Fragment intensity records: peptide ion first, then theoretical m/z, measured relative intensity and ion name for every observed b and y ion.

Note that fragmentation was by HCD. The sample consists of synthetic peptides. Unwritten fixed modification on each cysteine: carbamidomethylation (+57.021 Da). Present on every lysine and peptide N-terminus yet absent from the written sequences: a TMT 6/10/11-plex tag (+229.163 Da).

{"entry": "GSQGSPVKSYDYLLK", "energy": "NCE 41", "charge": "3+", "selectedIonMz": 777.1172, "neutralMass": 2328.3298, "MZ": [287.192, 374.224, 376.276, 489.360, 502.282, 559.304, 600.361, 602.444, 643.877, 646.336, 725.409, 743.389, 744.447, 765.507, 782.922, 793.982, 842.457, 864.454, 880.534, 886.024, 914.535, 920.996, 977.538, 1043.597, 1130.630, 1487.887, 1564.837], "rel_int": [23, 25, 92, 52, 31, 37, 26, 24, 13, 64, 9, 5, 6, 50, 100, 1, 30, 19, 14, 3, 4, 8, 4, 14, 17, 2, 3], "annotation": ["b1", "b2", "y1", "y2", "b3", "b4", "b8(2+)", "y3", "b9(2+)", "b5", "b10(2+)", "b6", "y8(2+)", "y4", "b11(2+)", "y9(2+)", "b7", "b12(2+)", "y5", "y11(2+)", "y12(2+)", "b13(2+)", "b14(2+)", "y6", "y7", "y8", "b11"]}

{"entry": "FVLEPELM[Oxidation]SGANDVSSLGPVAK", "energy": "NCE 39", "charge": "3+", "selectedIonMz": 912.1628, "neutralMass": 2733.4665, "MZ": [322.221, 376.276, 377.239, 447.313, 476.307, 546.381, 589.391, 643.434, 700.456, 718.434, 813.540, 815.486, 900.572, 944.529, 987.604, 1057.613, 1086.672, 1204.649, 1291.681, 1315.742, 1348.702, 1419.739], "rel_int": [4, 34, 12, 43, 23, 7, 28, 54, 83, 100, 13, 2, 12, 42, 22, 23, 3, 7, 4, 2, 2, 2], "annotation": ["y4(2+)", "y1", "b1", "y2", "b2", "y3", "b3", "y4", "y5", "b4", "y6", "b5", "y7", "b6", "y8", "b7", "y9", "b8", "b9", "y11", "b10", "b11"]}

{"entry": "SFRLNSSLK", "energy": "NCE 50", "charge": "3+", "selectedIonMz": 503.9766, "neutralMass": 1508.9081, "MZ": [310.690, 317.202, 376.276, 424.253, 464.271, 467.769, 489.360, 511.285, 576.392, 620.372, 663.424, 733.456, 777.467, 890.551, 934.531, 1021.563], "rel_int": [18, 82, 100, 6, 56, 3, 36, 3, 21, 8, 17, 5, 9, 6, 3, 4], "annotation": ["b3(2+)", "b1", "y1", "b5(2+)", "b2", "b6(2+)", "y2", "b7(2+)", "y3", "b3", "y4", "b4", "y5", "y6", "b6", "b7"]}